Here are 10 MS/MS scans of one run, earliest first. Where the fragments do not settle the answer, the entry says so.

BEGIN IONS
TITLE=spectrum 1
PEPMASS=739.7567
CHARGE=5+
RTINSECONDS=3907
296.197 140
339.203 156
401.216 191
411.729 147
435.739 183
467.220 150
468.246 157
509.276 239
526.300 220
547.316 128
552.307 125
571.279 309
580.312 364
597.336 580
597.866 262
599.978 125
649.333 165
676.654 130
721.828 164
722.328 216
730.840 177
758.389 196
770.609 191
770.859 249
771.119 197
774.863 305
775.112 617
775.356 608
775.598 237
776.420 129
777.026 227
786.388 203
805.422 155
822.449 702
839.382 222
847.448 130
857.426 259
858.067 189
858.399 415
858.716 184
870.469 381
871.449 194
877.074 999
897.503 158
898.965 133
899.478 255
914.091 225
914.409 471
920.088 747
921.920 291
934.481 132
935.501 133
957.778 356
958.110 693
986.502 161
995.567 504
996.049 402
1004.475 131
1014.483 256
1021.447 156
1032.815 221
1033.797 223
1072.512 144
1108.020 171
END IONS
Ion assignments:
401.216	y3 +PER
649.333	y5 +TF
786.388	y6 +H
857.426	y7 +A
1004.475	y8 +F
571.279	y9^2 +H
721.828	y11^2 +WD
921.920	y15^2
1014.483	y17^2 +GK
676.654	y17^3
777.026	y20^3 +DAD
858.067	y22^3 +GW
877.074	y23^3 +G
920.088	y24^3 +E
957.778	y25^3 +I
1032.815	y27^3 +PQ
526.300	b6
597.336	b7 +A
822.449	b9 +PQ
986.502	y8-H2O
509.276	b6-NH3
580.312	b7-NH3
805.422	b9-NH3
339.203	int(PQI)
468.246	int(PQIE)
722.328	y11^2 13C
858.399	y22^3 13C
958.110	y25^3 13C
Ranking:
1) IGVANAAPQIEGGWDADGKGETIWDHFAHTFPER with an M+2 precursor, highly likely

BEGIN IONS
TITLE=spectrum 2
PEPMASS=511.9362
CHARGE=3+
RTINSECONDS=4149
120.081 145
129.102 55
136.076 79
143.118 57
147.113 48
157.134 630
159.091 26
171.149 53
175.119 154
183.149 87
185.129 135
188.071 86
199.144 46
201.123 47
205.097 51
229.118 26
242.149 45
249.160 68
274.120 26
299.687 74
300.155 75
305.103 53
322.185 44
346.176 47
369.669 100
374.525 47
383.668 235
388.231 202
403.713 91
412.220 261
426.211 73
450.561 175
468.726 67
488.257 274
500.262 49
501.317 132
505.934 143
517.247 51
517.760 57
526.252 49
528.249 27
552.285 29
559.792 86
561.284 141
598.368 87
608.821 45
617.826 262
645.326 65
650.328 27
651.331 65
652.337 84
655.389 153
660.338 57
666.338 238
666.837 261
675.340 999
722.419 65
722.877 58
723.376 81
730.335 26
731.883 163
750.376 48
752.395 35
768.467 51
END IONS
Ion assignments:
175.119	y1 +R
388.231	y4 +GGV
501.317	y5 +L
598.368	y6 +P
299.687	y6^2
655.389	y7 +G
768.467	y8 +I
561.284	y11^2 +SVE[Cation:Ca]
617.826	y12^2 +L
412.220	y12^3
675.340	y13^2 +D
450.561	y13^3
731.883	y14^2 +L
488.257	y14^3
185.129	b2 +AL
300.155	b3 +D
552.285	y11-H2O^2
608.821	y12-H2O^2
666.338	y13-H2O^2
722.877	y14-H2O^2
723.376	y14-NH3^2
157.134	a2
505.934	p-H2O^3
201.123	int(LS)
229.118	int(LD)
666.837	y13-H2O^2 13C
Ranking:
1) ALDLSVEIGPLGGVR plus a calcium ion in place of two protons (+37.947 Da), site not determined, highly likely

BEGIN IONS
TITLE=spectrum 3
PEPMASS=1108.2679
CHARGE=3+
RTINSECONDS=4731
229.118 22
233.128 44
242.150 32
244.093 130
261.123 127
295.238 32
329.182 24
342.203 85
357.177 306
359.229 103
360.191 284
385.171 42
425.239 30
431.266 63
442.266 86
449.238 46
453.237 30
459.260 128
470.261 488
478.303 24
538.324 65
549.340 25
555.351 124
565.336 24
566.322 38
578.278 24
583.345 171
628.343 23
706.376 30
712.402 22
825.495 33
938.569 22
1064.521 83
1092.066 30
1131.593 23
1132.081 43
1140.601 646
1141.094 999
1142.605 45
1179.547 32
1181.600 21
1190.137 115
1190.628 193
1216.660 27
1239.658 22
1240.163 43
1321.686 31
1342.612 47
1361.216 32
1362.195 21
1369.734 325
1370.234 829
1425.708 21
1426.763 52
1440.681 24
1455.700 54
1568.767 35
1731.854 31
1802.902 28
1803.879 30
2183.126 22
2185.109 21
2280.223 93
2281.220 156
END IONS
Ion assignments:
449.238	y3 +HHR
578.278	y4 +E
706.376	y5 +K
1064.521	y8 +QTE
1179.547	y9 +D
1342.612	y10 +Y
1455.700	y11 +I
1568.767	y12 +I
1731.854	y13 +Y
1802.902	y14 +A
2183.126	y18
1092.066	y18^2
1140.601	y19^2 +P
1190.137	y20^2 +V
1239.658	y21^2 +V
1369.734	y23^2 +PY
342.203	b3 +ILD
470.261	b4 +Q
583.345	b5 +I
1131.593	y19-H2O^2
1132.081	y19-NH3^2
1181.600	y20-NH3^2
1361.216	y23-NH3^2
453.237	b4-NH3
565.336	b5-H2O
566.322	b5-NH3
442.266	a4
555.351	a5
242.150	int(GLA)
357.177	int(LDQ)
360.191	int(PYV)
459.260	int(PYVV)
478.303	int(PPLGL)
549.340	int(PPLGLA)
1141.094	y19^2 13C
1240.163	y21^2 13C
1370.234	y23^2 13C
Ranking:
1) ILDQIPYVVPPLGLAYIIYDQTEKEHHR with an M+2 precursor, almost certain

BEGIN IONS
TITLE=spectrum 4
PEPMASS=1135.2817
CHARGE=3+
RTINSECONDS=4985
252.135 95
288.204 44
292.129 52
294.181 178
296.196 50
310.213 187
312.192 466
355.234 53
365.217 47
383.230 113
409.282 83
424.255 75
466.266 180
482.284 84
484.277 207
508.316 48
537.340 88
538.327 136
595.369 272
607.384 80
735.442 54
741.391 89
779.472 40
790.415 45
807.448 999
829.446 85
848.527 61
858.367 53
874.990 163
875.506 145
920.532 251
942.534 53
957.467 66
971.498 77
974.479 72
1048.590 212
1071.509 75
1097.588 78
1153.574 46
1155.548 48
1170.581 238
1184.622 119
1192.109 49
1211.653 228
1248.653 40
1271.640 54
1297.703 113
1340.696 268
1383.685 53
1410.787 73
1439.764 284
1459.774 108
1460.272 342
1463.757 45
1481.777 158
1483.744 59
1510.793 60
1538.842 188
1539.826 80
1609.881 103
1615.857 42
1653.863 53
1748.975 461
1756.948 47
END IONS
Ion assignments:
288.204	y2 +LR
482.284	y4 +GH
595.369	y5 +L
807.448	y7 +PD
920.532	y8 +I
1048.590	y9 +Q
1211.653	y10 +Y
1340.696	y11 +E
1439.764	y12 +V
1538.842	y13 +V
1748.975	y15 +PL
874.990	y15^2
1192.109	y21^2
1248.653	y22^2 +L
1460.272	y26^2
1510.793	y27^2 +T
1615.857	y29^2 +PL
383.230	b4
484.277	b5 +T
779.472	b8 +PVV
790.415	y7-NH3
252.135	b3-H2O
365.217	b4-H2O
466.266	b5-H2O
355.234	a4
292.129	int(YQ)
294.181	int(TPL-H2O)
296.196	int(PVV)
310.213	int(VPL)
312.192	int(TPL)
409.282	int(VPLV)
424.255	int(PVVQ)
508.316	int(PLTPV)
537.340	int(PVVQL)
538.327	int(PLVVE)
607.384	int(PLTPVV)
Ranking:
1) ATPLTPVVQLSMSDN[Deamidated]VPLVVEYQIPDLGHLR with an M+1 precursor, highly likely

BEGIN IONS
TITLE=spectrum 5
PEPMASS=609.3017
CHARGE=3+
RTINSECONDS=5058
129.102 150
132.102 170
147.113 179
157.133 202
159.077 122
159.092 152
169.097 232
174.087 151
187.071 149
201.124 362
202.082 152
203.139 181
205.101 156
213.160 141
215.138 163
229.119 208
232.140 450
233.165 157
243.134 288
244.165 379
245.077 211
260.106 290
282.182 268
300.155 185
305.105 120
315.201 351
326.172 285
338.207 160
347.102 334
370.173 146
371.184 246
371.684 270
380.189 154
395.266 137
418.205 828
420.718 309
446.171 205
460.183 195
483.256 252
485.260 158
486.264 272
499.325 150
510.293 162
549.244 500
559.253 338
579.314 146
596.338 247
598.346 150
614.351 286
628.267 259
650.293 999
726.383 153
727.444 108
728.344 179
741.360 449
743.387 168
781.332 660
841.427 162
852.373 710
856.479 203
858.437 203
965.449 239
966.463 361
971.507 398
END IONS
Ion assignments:
232.140	y2 +GR
418.205	y4 +GE
549.244	y5 +M
650.293	y6 +T
781.332	y7 +M
852.373	y8 +A
965.449	y9 +L
260.106	b2 +VC[Carbamidomethyl]
446.171	b4 +AD
559.253	b5 +I
858.437	b8 +ISV
741.360	b7-H2O
300.155	int(ADI)
347.102	int(C[Carbamidomethyl]AD)
460.183	int(C[Carbamidomethyl]ADI)
Ranking:
1) VC[Carbamidomethyl]ADIISVLAMTMGEGR with an M+3 precursor, almost certain

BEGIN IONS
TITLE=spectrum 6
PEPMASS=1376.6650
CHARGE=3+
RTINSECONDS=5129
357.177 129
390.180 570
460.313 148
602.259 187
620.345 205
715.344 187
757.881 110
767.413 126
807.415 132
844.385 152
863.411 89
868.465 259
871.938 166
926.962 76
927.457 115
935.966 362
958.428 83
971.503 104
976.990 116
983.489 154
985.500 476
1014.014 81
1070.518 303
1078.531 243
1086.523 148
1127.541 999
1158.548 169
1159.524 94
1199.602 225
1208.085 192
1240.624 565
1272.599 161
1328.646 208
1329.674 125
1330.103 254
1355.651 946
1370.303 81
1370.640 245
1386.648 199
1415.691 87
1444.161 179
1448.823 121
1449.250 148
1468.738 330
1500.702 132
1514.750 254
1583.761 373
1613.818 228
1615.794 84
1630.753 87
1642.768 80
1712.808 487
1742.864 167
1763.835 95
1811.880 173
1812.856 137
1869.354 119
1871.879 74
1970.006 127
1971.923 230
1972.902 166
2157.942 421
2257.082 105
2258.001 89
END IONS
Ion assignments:
460.313	y4
620.345	y5 +C[Carbamidomethyl]
767.413	y6 +F
868.465	y7 +T
983.489	y8 +D
1070.518	y9 +S
1127.541	y10 +G
1240.624	y11 +L
1355.651	y12 +D
1468.738	y13 +I
1583.761	y14 +D
1712.808	y15 +E
1811.880	y16 +V
1971.923	y17 +C[Carbamidomethyl]
390.180	b3 +TKC[Carbamidomethyl]
602.259	b5 +PD
715.344	b6 +I
844.385	b7 +E
958.428	b8 +N
1086.523	b9 +K
1199.602	b10 +I
1328.646	b11 +E
1415.691	b12 +S
1514.750	b13 +V
757.881	b13^2
1613.818	b14 +V
807.415	b14^2
1742.864	b15 +E
871.938	b15^2
935.966	b16^2 +Q
1970.006	b17 +V
985.500	b17^2
1014.014	b18^2 +G
1078.531	b19^2 +E
1158.548	b20^2 +C[Carbamidomethyl]
1208.085	b21^2 +V
1272.599	b22^2 +E
1330.103	b23^2 +D
1386.648	b24^2 +I
1444.161	b25^2 +D
1500.702	b26^2 +L
863.411	b15-NH3^2
926.962	b16-H2O^2
927.457	b16-NH3^2
976.990	b17-NH3^2
1370.303	p-H2O^3
1370.640	p-NH3^3
357.177	int(IEN)
Ranking:
1) TKC[Carbamidomethyl]PDIENKIESVVEQVGEC[Carbamidomethyl]VEDIDLGSDTFC[Carbamidomethyl]SLIK with an M+1 precursor, highly likely

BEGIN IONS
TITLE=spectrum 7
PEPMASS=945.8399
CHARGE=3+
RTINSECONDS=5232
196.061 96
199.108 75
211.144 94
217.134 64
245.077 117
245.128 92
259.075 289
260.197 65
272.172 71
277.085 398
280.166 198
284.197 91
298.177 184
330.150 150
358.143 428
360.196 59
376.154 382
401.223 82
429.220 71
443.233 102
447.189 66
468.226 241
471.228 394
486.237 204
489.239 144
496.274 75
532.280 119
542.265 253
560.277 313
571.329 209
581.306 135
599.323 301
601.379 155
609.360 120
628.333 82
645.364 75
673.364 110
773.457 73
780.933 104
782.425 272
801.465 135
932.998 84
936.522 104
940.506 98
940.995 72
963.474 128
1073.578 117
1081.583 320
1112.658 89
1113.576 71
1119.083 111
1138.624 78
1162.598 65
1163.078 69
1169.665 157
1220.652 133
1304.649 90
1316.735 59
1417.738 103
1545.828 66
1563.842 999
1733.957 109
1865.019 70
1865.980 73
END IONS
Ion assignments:
260.197	y2 +IK
601.379	y5 +PML
773.457	y7 +AT
936.522	y8 +Y
1073.578	y9 +H
1220.652	y10 +F
1563.842	y13 +PFV
782.425	y13^2
1733.957	y15 +GI
932.998	y16^2 +M
1081.583	y19^2 +PTV
277.085	b2 +EM[Oxidation]
376.154	b3 +V
489.239	b4 +L
560.277	b5 +A
673.364	b6 +L
1545.828	y13-H2O
259.075	b2-H2O
358.143	b3-H2O
471.228	b4-H2O
496.274	b5-CH4SO
542.265	b5-H2O
609.360	b6-CH4SO
940.995	b17-H2O^2
532.280	a5
645.364	a6
199.108	int(PT)
211.144	int(LP)
217.134	int(PF-CO)
245.128	int(PF)
280.166	int(PTV-H2O)
284.197	int(VLA)
298.177	int(PTV)
330.150	int(TPM)
360.196	int(M[Oxidation]VL)
401.223	int(VMGI)
429.220	int(PTVM)
443.233	int(TPML)
486.237	int(PTVMG)
599.323	int(PTVMGI)
Ranking:
1) EM[Oxidation]VLALPTVMGIPFVFHYATPMLIK with an M+1 precursor, almost certain

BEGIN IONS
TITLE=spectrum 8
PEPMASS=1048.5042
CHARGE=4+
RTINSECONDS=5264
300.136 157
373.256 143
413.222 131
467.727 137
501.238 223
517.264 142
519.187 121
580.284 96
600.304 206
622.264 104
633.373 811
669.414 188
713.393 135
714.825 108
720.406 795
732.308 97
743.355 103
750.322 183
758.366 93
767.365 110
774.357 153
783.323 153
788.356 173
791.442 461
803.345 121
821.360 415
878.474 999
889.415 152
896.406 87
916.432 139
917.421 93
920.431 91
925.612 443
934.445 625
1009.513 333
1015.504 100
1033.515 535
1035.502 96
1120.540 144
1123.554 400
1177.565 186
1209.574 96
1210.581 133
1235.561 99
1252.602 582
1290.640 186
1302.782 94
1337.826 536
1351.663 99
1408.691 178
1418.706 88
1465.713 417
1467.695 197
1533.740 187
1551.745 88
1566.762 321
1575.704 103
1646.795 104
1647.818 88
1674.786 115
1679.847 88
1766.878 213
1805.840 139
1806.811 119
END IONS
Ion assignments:
373.256	y3 +VVR
633.373	y5 +PY
720.406	y6 +S
791.442	y7 +A
878.474	y8 +S
622.264	b6
750.322	b7 +Q
821.360	b8 +A
934.445	b9 +I
1033.515	b10 +V
1120.540	b11 +S
1177.565	b12 +G
1290.640	b13 +L
1418.706	b14 +Q
1533.740	b15 +D
732.308	b7-H2O
803.345	b8-H2O
916.432	b9-H2O
917.421	b9-NH3
1015.504	b10-H2O
Ranking:
1) LC[Carbamidomethyl]GSGFQAIVSGLQDIETGC[Carbamidomethyl]AEISLTGGVENM[Oxidation]SASPYVVR with an M+2 precursor, highly likely

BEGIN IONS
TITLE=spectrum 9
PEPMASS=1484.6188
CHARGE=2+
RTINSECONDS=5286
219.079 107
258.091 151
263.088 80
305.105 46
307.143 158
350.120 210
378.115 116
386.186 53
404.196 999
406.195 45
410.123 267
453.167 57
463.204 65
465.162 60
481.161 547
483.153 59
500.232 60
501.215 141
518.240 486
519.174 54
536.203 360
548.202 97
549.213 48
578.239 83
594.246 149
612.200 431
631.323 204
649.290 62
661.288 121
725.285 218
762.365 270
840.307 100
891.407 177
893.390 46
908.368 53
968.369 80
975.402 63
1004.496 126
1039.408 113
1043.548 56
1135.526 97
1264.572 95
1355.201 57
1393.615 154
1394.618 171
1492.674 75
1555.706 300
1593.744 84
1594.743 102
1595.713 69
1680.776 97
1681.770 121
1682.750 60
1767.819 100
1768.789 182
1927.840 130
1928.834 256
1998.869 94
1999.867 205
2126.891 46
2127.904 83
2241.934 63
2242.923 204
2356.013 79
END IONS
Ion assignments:
307.143	y2 +C[Carbamidomethyl]K
404.196	y3 +P
518.240	y4 +N
631.323	y5 +L
762.365	y6 +M
891.407	y7 +E
1004.496	y8 +L
1135.526	y9 +M
1264.572	y10 +E
1393.615	y11 +E
1492.674	y12 +V
1593.744	y13 +T
1680.776	y14 +S
1927.840	y16 +C[Carbamidomethyl]S
1998.869	y17 +A
2241.934	y19 +DQ
263.088	b2 +MM
410.123	b3 +M[Oxidation]
481.161	b4 +A
612.200	b5 +M
725.285	b6 +I
840.307	b7 +D
968.369	b8 +Q
1039.408	b9 +A
386.186	y3-H2O
500.232	y4-H2O
501.215	y4-NH3
548.202	b5-CH4SO
661.288	b6-CH4SO
453.167	a4
219.079	int(M[Oxidation]A)
258.091	int(PC[Carbamidomethyl])
350.120	int(MM[Oxidation]A)
463.204	int(M[Oxidation]AMI)
1394.618	y11 13C
1594.743	y13 13C
1681.770	y14 13C
1928.834	y16 13C
1999.867	y17 13C
2242.923	y19 13C
Ranking:
1) MMM[Oxidation]AMIDQAC[Carbamidomethyl]SSTVEEMLEMLNPC[Carbamidomethyl]K with an M+2 precursor, more likely than not
2) M[Oxidation]MMAMIDQAC[Carbamidomethyl]SSTVEEMLEMLNPC[Carbamidomethyl]K with an M+2 precursor, less likely
3) MM[Oxidation]MAMIDQAC[Carbamidomethyl]SSTVEEMLEMLNPC[Carbamidomethyl]K with an M+2 precursor, less likely

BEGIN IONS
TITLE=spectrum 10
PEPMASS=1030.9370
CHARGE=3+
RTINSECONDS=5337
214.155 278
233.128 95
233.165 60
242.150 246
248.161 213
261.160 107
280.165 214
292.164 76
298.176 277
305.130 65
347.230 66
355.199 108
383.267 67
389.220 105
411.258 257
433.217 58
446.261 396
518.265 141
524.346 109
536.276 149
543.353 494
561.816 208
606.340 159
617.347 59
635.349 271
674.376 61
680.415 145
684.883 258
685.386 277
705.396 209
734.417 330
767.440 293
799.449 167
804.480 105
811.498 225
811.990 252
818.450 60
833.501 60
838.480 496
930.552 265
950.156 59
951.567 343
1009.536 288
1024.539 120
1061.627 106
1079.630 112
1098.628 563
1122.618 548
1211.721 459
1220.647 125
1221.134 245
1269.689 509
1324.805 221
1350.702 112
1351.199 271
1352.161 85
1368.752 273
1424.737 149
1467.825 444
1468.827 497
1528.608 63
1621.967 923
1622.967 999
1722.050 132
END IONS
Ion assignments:
248.161	y2 +TK
347.230	y3 +V
543.353	y5 +PV
680.415	y6 +H
767.440	y7 +S
838.480	y8 +A
951.567	y9 +L
1098.628	y10 +F
1211.721	y11 +L
1324.805	y12 +L
1621.967	y15 +PSL
811.498	y15^2
536.276	b5
1009.536	b9
1122.618	b10 +L
561.816	b10^2
1269.689	b11 +F
635.349	b11^2
1368.752	b12 +V
684.883	b12^2
1467.825	b13 +V
734.417	b13^2
355.199	b4-H2O
518.265	b5-H2O
930.552	b17-H2O^2
233.165	int(FL-CO)
261.160	int(FL)
280.165	int(PSL-H2O)
292.164	int(YK)
298.176	int(PSL)
389.220	int(YKP)
411.258	int(PSLL)
524.346	int(PSLLL)
705.396	int(PTFLFV)
685.386	b12^2 13C
1468.827	b13 13C
1622.967	y15 13C
Ranking:
1) ALSTYKPTFLFVVPSLLLFLASHPVVTK with an M+2 precursor, almost certain

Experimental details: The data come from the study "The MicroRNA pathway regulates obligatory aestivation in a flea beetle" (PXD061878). Organism of origin: Psylliodes chrysocephalus. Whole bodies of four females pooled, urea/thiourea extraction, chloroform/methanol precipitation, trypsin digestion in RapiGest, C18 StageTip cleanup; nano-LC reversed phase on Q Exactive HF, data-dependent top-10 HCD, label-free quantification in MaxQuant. Sample details: material: whole body, adult females (pool of 4). Protease for the digest: trypsin. Peptide fragmentation: HCD.